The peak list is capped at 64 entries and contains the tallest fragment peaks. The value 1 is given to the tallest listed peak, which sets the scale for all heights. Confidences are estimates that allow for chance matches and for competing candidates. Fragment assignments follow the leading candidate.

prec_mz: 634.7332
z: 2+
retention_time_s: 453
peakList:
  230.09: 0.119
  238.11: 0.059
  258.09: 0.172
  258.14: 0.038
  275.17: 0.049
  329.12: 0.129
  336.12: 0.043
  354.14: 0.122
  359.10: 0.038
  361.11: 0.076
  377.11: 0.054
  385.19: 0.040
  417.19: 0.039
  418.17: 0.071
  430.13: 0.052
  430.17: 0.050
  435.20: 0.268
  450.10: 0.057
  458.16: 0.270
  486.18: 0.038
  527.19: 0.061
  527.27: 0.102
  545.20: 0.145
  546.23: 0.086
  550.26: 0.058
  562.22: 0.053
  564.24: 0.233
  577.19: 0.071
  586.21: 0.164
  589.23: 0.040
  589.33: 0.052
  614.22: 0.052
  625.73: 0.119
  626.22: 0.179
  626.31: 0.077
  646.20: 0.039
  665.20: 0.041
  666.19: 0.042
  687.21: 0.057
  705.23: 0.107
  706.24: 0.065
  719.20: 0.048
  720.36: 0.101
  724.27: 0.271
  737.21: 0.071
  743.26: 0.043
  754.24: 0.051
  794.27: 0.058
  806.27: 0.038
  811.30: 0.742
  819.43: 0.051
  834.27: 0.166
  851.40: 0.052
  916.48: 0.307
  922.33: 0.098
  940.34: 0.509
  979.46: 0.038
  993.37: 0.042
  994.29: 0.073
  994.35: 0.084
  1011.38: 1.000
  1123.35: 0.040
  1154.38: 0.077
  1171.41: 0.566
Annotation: {"a2": 230.09, "b2": 258.09, "y2-NH3": 258.14, "y2": 275.17, "b3": 329.12, "internal-ESC[Carbamidomethyl]-H2O": 359.10, "internal-C[Carbamidomethyl]AE": 361.11, "internal-ESC[Carbamidomethyl]": 377.11, "y3-H2O": 417.19, "y3-NH3": 418.17, "y3": 435.20, "b4": 458.16, "b5-H2O": 527.19, "b5": 545.20, "y4-H2O": 546.23, "y4": 564.24, "y9(2+)": 586.21, "precursor-H2O(2+)": 625.73, "precursor-NH3(2+)": 626.22, "b6-H2O": 687.21, "b6": 705.23, "y5": 724.27, "y6-NH3": 794.27, "y6": 811.30, "b7": 834.27, "y7-H2O": 922.33, "y7": 940.34, "y8-H2O": 993.37, "b8": 994.29, "y8-NH3": 994.35, "y8": 1011.38, "y9-NH3": 1154.38, "y9": 1171.41}
Rank 1: PC[Carbamidomethyl]AESC[Carbamidomethyl]EC[Carbamidomethyl]QK (0.99)
Mods: carbamidomethylation on C2, carbamidomethylation on C6 and carbamidomethylation on C8 | Observed mass: 1267.452 Da | Residues whose order the peaks leave open: Q9-K10

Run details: Experimental condition: organism: Macaca fascicularis; material: sperm. The proteins had been digested by trypsin. Mass spectrometer used: timsTOF Pro.